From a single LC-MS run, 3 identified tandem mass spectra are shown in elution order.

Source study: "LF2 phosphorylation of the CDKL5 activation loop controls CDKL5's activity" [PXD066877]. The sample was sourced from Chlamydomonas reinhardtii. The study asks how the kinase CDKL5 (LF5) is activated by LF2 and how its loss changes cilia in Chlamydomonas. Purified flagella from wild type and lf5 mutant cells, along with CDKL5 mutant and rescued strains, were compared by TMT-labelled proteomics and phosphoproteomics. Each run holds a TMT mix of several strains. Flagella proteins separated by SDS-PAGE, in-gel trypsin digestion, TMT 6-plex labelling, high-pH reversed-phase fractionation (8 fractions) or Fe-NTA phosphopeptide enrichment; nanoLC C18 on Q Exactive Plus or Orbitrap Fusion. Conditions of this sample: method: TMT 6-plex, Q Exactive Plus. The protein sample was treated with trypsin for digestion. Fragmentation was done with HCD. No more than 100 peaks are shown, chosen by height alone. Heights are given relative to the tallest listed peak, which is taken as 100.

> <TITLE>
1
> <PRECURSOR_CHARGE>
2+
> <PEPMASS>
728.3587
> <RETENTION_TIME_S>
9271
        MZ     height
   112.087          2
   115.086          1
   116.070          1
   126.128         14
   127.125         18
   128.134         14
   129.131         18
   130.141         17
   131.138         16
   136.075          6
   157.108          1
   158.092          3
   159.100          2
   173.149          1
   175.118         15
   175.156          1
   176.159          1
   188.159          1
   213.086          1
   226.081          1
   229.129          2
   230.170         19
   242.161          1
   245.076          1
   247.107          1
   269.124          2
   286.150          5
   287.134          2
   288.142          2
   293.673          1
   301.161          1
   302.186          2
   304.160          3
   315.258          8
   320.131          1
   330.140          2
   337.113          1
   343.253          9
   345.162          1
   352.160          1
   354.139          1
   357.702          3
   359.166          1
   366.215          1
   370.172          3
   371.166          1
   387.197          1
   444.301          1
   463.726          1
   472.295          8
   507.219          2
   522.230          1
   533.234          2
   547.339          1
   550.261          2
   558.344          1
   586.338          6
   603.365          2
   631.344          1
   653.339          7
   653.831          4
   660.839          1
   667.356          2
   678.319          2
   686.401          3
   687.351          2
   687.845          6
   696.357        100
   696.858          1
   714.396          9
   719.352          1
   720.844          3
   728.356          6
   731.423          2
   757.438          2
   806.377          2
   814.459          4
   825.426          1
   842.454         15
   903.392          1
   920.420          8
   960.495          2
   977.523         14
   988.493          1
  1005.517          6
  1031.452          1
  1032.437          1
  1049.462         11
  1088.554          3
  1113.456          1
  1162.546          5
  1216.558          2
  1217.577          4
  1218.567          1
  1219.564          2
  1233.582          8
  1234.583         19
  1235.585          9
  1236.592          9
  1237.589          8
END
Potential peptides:
* (tmt)-IENQQYM(ox)ER, high
Modified residues: a TMT 6/10/11-plex tag on the N-terminus and oxidation on M7; Precursor error: +0.1 ppm; From protein: Cilia- and flagella-associated protein 263 (CHLRE_17g717150v5, A0A2K3CQ22)
Explained peaks: 112.087 = imm R-NH3, 126.128 = reporter, 127.125 = reporter, 128.134 = reporter, 129.131 = reporter, 130.141 = reporter, 131.138 = reporter, 136.075 = imm Y, 157.108 = y1-H2O, 158.092 = y1-NH3, 175.118 = y1, 230.170 = intact tag, 286.150 = y2-H2O, 287.134 = y2-NH3, 304.160 = y2, 315.258 = a1, 343.253 = b1, 371.166 = int(NQQ), 387.197 = y3-CH4SO, 444.301 = a2, 472.295 = b2, 550.261 = y4-CH4SO, 558.344 = a3, 586.338 = b3, 678.319 = y5-CH4SO, 686.401 = a4, 696.357 = precursor-CH4SO^2+, 696.858 = precursor-CH4SO^2+ isotope, 714.396 = b4, 719.352 = precursor-H2O^2+, 728.356 = precursor^2+, 806.377 = y6-CH4SO, 814.459 = a5, 825.426 = b5-NH3, 842.454 = b5, 920.420 = y7-CH4SO, 977.523 = a6, 988.493 = b6-NH3, 1005.517 = b6, 1049.462 = y8-CH4SO, 1088.554 = b7-CH4SO, 1113.456 = y8

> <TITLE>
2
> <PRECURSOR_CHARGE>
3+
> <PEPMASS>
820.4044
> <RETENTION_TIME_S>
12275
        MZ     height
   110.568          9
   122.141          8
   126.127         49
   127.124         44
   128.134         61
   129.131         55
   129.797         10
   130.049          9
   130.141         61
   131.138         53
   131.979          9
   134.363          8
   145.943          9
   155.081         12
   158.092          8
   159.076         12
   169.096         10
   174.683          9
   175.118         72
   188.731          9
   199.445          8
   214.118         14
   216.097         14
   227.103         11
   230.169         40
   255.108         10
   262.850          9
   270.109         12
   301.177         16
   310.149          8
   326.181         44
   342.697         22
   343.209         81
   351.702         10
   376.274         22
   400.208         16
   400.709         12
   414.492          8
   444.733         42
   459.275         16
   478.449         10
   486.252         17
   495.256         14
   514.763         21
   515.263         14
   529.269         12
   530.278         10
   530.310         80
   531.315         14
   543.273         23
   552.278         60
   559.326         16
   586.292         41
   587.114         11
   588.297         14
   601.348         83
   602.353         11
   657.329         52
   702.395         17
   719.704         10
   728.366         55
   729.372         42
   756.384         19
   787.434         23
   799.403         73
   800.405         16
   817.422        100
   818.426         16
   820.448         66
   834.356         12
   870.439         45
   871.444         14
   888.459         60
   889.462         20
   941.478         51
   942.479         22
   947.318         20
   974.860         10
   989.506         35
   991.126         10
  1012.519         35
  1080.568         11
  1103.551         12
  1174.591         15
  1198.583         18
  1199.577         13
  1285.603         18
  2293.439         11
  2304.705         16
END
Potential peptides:
* (tmt)-SAAAATDATGGASGEAAAAAAGGEPAR, high
Modified residues: a TMT 6/10/11-plex tag on the N-terminus; Precursor error: +1.1 ppm; From protein: Uncharacterized protein (CHLRE_05g234640v5, A0A2K3DSM6)
Explained peaks: 126.127 = reporter, 127.124 = reporter, 128.134 = reporter, 129.131 = reporter, 130.141 = reporter, 131.138 = reporter, 158.092 = y1-NH3, 159.076 = int(TG), 169.096 = int(PA), 175.118 = y1, 214.118 = int(AAA), 216.097 = int(TGG), 227.103 = int(EP), 230.169 = intact tag, 326.181 = y3-NH3, 343.209 = y3, 400.208 = y9^2+, 400.709 = y9^2+ isotope, 459.275 = b3, 529.269 = y5, 530.310 = b4, 531.315 = b4 isotope, 586.292 = y6, 601.348 = b5, 602.353 = b5 isotope, 657.329 = y7, 702.395 = b6, 728.366 = y8, 729.372 = y8 isotope, 799.403 = y9, 800.405 = y9 isotope, 817.422 = b7, 818.426 = b7 isotope, 870.439 = y10, 871.444 = y10 isotope, 888.459 = b8, 889.462 = b8 isotope, 941.478 = y11, 942.479 = y11 isotope, 989.506 = b9, 1012.519 = y12, 1103.551 = b11, 1174.591 = b12, 1198.583 = y14, 1199.577 = y14 isotope, 1285.603 = y15

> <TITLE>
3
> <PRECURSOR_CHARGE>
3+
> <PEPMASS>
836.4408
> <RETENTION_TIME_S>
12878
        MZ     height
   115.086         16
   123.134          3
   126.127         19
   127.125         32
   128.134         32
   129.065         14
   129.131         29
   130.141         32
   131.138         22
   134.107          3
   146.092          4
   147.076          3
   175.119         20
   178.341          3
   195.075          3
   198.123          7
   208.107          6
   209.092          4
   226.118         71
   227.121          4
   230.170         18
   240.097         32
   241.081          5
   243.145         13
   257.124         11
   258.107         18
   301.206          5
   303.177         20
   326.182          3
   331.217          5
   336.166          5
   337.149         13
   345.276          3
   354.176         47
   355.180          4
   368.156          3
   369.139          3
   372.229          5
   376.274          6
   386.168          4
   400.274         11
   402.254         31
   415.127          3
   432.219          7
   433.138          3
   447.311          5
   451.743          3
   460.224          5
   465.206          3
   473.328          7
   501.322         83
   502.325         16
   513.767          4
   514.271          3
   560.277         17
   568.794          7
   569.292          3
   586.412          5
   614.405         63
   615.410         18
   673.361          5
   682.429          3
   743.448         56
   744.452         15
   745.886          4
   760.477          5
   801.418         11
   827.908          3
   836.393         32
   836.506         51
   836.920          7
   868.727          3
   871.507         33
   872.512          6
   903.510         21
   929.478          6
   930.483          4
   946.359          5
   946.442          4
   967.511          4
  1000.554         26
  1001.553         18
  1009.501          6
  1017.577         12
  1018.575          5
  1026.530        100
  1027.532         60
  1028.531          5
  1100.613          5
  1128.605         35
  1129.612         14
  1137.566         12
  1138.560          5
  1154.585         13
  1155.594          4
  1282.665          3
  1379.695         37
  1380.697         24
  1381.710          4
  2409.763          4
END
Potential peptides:
* (tmt)-TAVIEQEQPQQPQQLQEQR, high
Modified residues: a TMT 6/10/11-plex tag on the N-terminus; Precursor error: +1.1 ppm; From protein: aminodeoxychorismate synthase (CHLRE_03g181400v5, A0A2K3DXS3)
Explained peaks: 126.127 = reporter, 127.125 = reporter, 128.134 = reporter, 129.131 = reporter, 130.141 = reporter, 131.138 = reporter, 175.119 = y1, 198.123 = int(QP-CO), 226.118 = int(QP), 227.121 = int(QP) isotope, 230.170 = intact tag, 240.097 = int(EQ-H2O), 257.124 = int(QQ), 258.107 = int(EQ), 303.177 = y2, 331.217 = b1, 354.176 = int(QPQ), 355.180 = int(QPQ) isotope, 368.156 = int(QEQ-H2O), 386.168 = int(QEQ), 402.254 = b2, 432.219 = y3, 473.328 = a3, 501.322 = b3, 502.325 = b3 isotope, 513.767 = y8^2+, 514.271 = y8^2+ isotope, 560.277 = y4, 568.794 = y9-H2O^2+, 569.292 = y9-H2O^2+ isotope, 586.412 = a4, 614.405 = b4, 615.410 = b4 isotope, 673.361 = y5, 743.448 = b5, 744.452 = b5 isotope, 801.418 = y6, 871.507 = b6, 872.512 = b6 isotope, 929.478 = y7, 930.483 = y7 isotope, 1000.554 = b7, 1001.553 = b7 isotope, 1009.501 = y8-NH3, 1026.530 = y8, 1027.532 = y8 isotope, 1028.531 = y8 2nd isotope, 1100.613 = a8, 1128.605 = b8, 1129.612 = b8 isotope, 1137.566 = y9-NH3, 1138.560 = y9-NH3 isotope, 1154.585 = y9, 1155.594 = y9 isotope, 1379.695 = y11, 1380.697 = y11 isotope, 1381.710 = y11 2nd isotope